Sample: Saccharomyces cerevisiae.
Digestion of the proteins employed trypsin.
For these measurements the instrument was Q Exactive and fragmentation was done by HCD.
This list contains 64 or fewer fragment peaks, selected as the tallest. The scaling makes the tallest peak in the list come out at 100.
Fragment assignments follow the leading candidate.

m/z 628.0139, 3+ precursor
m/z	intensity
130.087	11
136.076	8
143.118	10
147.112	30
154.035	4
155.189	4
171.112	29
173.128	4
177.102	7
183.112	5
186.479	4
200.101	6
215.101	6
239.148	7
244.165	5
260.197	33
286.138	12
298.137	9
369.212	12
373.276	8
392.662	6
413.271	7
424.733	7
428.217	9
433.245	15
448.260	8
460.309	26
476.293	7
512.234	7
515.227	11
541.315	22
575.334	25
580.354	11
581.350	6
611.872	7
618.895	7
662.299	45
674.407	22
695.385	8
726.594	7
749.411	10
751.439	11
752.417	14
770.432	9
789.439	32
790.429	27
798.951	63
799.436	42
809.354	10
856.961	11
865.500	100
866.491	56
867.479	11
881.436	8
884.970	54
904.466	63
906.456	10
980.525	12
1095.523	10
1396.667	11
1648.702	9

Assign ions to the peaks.
130.09 = y1-NH3, 143.12 = a2, 147.11 = y1, 171.11 = b2, 215.10 = int. DV, 260.20 = y2, 286.14 = b3, 373.28 = y3, 424.73 = b8-NH3++, 433.25 = b8++, 460.31 = y4, 541.32 = b5, 575.33 = y5, 674.41 = y6, 749.41 = y13++, 751.44 = b7, 789.44 = y7, 790.43 = y14-NH3++, 798.95 = y14++, 865.50 = b8, 884.97 = y16++, 904.47 = y8

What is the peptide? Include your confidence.
LGDVRPLNIDDVDSIIK (0.99)